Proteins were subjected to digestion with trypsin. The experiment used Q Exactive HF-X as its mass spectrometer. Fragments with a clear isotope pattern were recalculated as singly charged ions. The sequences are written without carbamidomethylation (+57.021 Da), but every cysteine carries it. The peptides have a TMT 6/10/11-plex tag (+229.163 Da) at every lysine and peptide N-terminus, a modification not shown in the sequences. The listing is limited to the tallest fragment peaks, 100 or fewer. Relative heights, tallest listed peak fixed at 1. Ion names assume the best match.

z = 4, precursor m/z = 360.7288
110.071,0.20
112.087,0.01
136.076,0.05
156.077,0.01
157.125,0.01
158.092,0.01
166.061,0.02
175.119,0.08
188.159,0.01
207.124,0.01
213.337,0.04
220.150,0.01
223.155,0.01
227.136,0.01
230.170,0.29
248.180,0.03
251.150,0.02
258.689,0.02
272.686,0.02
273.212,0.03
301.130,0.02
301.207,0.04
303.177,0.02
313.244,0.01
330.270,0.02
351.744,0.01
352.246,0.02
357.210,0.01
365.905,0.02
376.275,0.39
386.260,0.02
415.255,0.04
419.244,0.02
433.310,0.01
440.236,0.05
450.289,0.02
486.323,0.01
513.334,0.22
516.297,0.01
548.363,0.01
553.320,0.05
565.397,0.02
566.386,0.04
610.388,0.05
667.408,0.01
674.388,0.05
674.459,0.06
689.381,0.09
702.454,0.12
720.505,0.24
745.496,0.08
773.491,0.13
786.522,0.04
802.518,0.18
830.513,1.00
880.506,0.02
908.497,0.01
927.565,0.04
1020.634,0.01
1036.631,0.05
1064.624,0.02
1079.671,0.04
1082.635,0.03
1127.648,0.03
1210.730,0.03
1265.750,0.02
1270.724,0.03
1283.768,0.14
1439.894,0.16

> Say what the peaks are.
376.275,y(1) +K
513.334,y(2) +H
610.388,y(3) +P
667.408,y(4) +G
365.905,y(6)^3 +KA
702.454,b(2) +DK
773.491,b(3) +A
830.513,b(4) +G
927.565,b(5) +P
1064.624,b(6) +H
674.459,a(2)
745.496,a(3)
802.518,a(4)
1036.631,a(6)
1439.894,precursor
486.323,int KAG
110.071,H immonium
230.170,tag ion

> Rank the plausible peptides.
DKAGPHK
ID confidence: secure

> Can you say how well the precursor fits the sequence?
Since the calculated m/z is 360.7289, the error works out to -0.3 ppm.